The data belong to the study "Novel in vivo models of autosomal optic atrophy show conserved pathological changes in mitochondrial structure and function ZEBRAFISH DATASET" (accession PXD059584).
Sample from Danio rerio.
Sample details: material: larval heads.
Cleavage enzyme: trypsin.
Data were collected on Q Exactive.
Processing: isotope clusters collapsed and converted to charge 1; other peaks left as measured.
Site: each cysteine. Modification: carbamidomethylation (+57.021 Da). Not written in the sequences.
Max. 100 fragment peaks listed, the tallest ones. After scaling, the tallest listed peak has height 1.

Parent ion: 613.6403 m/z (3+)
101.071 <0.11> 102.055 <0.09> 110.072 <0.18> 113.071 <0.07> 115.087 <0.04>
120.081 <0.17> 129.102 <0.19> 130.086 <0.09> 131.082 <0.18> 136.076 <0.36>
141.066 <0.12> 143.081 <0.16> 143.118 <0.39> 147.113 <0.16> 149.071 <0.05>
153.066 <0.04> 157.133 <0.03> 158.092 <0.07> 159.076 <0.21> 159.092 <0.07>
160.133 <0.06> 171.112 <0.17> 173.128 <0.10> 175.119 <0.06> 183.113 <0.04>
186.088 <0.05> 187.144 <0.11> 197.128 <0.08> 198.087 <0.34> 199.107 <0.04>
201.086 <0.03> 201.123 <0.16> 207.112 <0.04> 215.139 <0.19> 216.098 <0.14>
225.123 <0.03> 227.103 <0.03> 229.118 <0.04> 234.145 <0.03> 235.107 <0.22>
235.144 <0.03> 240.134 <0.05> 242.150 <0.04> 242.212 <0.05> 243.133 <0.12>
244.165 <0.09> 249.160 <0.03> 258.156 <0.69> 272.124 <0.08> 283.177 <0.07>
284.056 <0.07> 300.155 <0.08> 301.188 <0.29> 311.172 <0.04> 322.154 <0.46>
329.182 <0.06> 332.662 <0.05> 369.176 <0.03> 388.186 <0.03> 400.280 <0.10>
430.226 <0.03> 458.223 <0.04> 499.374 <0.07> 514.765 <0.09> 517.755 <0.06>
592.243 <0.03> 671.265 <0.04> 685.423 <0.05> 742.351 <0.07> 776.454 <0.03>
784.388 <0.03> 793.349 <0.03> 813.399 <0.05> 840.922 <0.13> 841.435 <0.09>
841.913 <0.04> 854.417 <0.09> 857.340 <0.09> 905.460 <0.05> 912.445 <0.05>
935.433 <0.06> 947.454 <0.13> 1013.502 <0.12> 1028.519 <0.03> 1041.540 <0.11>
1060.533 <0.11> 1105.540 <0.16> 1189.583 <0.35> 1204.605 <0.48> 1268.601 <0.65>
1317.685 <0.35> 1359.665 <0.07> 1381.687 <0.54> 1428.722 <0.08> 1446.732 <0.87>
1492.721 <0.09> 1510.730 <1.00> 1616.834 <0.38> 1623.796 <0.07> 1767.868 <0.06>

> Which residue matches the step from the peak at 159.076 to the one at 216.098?
Measured gap 57.022 versus residue mass 57.021: a match to glycine (G).

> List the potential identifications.
ASGIEIYAVGVDRADM(+15.99)R, probability 99%

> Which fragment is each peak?
* 175.12 = y1
* 322.15 = y2
* 332.66 = y5^2
* 935.43 = y8
* 517.76 = y9^2
* 1105.54 = y10
* 1268.60 = y11
* 1381.69 = y12
* 1510.73 = y13
* 840.92 = y15^2
* 1767.87 = y16
* 159.08 = b2
* 216.10 = b3
* 329.18 = b4
* 458.22 = b5
* 158.09 = y1-NH3
* 258.16 = y2-CH4SO
* 153.07 = y2-NH3^2
* 1041.54 = y10-CH4SO
* 1204.61 = y11-CH4SO
* 1317.69 = y12-CH4SO
* 1446.73 = y13-CH4SO
* 1492.72 = y13-H2O
* 1616.83 = y15-CH4SO
* 141.07 = b2-H2O
* 198.09 = b3-H2O
* 311.17 = b4-H2O
* 131.08 = a2
* 301.19 = a4
* 430.23 = a5
* 272.12 = GVD internal
* 300.16 = GIE internal
* 102.06 = Imm-E
* 136.08 = Imm-Y